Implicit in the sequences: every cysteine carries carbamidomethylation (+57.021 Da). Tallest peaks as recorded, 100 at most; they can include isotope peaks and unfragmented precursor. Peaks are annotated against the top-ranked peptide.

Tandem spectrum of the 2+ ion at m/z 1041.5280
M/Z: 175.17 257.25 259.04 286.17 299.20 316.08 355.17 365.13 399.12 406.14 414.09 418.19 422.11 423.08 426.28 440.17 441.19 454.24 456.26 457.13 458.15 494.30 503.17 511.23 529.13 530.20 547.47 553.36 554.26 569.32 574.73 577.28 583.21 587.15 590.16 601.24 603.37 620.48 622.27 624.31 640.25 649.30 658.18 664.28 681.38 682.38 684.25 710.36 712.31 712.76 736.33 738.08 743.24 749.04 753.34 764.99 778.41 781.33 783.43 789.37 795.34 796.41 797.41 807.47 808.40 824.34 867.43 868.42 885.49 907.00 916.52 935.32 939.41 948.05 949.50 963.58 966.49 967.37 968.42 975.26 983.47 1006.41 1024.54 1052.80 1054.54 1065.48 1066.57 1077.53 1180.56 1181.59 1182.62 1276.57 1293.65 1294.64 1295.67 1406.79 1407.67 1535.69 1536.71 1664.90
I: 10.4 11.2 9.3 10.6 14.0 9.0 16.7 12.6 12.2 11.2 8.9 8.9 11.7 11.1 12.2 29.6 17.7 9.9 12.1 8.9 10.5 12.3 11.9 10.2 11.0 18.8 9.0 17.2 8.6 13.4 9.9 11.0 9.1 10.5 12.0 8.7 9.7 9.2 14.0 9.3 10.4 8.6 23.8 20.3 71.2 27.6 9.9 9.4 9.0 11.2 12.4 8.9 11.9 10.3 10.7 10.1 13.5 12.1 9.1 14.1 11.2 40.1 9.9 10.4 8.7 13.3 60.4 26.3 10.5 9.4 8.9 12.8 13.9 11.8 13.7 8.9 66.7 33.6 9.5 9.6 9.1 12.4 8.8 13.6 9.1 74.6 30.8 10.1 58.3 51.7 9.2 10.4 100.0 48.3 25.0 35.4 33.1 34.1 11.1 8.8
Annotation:
175.17: y1 +R
440.17: y3 +HQ
553.36: y4 +L
681.38: y5 +Q
796.41: y6 +D
867.43: y7 +A
966.49: y8 +V
1065.48: y9 +V
1180.56: y10 +D
1293.65: y11 +L
1406.79: y12 +I
1535.69: y13 +E
1664.90: y14 +E
418.19: b5
789.37: b8 +EEI
286.17: y2-NH3
778.41: y6-H2O
949.50: y8-NH3
299.20: b4-H2O
529.13: b6-H2O
658.18: b7-H2O
682.38: y5 isotope
797.41: y6 isotope
868.42: y7 isotope
967.37: y8 isotope
1066.57: y9 isotope
1181.59: y10 isotope
1294.64: y11 isotope
1407.67: y12 isotope
1536.71: y13 isotope
Ranking:
1. ASTGTEEILDVVADQLHQR, 99%
Chemical formula: C87H144N26O33
Calculated mass: 2081.0389 Da
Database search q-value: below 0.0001
Protein: Fructose-1,6-bisphosphatase class 1 (fbp, Q118F5)
Precursor neutral mass: 2081.041 Da

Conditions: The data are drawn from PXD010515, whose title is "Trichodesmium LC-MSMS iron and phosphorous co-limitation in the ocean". Origin (species): Trichodesmium erythraeum IMS101. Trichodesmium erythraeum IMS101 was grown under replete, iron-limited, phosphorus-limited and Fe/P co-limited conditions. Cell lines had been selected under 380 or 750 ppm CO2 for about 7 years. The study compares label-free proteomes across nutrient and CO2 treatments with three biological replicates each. Recorded for this sample: strain: IMS101. Enzyme used for proteolysis: trypsin. Acquired on Orbitrap Fusion. Fragment m/z values are accurate only to about 0.5.